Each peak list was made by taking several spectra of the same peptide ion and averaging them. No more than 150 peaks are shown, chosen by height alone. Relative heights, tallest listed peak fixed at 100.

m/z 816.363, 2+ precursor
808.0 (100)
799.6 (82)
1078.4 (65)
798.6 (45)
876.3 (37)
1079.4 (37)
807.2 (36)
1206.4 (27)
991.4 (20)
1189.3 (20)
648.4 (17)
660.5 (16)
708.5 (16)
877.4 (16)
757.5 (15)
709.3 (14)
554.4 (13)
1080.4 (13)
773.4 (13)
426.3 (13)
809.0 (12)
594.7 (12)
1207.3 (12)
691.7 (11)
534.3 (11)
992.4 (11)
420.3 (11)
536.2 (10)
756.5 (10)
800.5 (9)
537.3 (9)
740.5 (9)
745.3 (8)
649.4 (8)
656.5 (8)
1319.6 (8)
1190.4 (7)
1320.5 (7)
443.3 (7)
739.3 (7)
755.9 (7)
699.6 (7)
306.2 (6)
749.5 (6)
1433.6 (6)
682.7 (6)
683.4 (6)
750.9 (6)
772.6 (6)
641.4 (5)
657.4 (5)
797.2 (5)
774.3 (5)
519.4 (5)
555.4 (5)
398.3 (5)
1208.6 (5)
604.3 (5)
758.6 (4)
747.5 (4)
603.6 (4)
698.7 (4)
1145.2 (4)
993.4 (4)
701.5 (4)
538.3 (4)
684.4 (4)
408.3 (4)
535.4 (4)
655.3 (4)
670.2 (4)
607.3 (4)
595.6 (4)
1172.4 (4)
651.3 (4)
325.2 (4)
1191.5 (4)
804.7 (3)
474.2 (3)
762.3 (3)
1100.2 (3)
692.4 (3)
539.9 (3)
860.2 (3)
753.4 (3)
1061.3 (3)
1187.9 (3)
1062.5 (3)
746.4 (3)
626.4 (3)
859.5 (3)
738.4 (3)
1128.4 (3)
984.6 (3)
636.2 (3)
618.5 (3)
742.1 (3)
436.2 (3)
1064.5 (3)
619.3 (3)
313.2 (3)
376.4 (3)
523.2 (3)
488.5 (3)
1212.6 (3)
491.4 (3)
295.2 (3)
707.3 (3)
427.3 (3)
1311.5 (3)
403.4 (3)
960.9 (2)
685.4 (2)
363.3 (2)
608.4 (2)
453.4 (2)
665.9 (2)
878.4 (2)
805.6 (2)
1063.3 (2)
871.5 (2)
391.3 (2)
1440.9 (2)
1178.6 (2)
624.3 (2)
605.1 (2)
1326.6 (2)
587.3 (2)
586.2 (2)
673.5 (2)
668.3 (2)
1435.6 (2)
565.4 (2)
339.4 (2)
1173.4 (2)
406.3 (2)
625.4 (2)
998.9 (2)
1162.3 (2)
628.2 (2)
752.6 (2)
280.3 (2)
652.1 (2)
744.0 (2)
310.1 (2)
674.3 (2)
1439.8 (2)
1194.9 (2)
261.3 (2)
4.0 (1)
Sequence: TPNLQSDNNNNNMR (99%)
Theoretical neutral mass: 1630.7118 Da; Intensity explained: 40%; Bonds covered: 11 of 13
Ion assignments: 306.2 (y2+); 420.3 (y3+); 534.3 (y4+); 648.4 (y5+); 762.3 (y6+); 876.3 (y7+); 991.4 (y8+); 1078.4 (y9+); 1206.4 (y10+); 1319.6 (y11+); 660.5 (y11++); 1433.6 (y12+); 313.2 (b3+); 426.3 (b4+); 554.4 (b5+); 641.4 (b6+); 756.5 (b7+); 984.6 (b9+); 1212.6 (b11+); 1326.6 (b12+); 745.3 (y6-NH3+); 708.5 (y12-H2O++); 295.2 (b3-H2O+); 408.3 (b4-H2O+); 536.2 (b5-H2O+); 624.3 (b6-NH3+); 738.4 (b7-H2O+); 398.3 (a4+); 807.2 (precursor-H2O++); 427.3 (b4+ 13C); 535.4 (y4+ 13C); 555.4 (b5+ 13C); 649.4 (y5+ 13C); 746.4 (y6-NH3+ 13C); 877.4 (y7+ 13C); 992.4 (y8+ 13C); 1079.4 (y9+ 13C); 1207.3 (y10+ 13C); 1320.5 (y11+ 13C)

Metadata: Taxon: Plasmodium falciparum. Note that fragmentation was by CID. Low-resolution MS/MS; allow 0.5 m/z on fragment masses.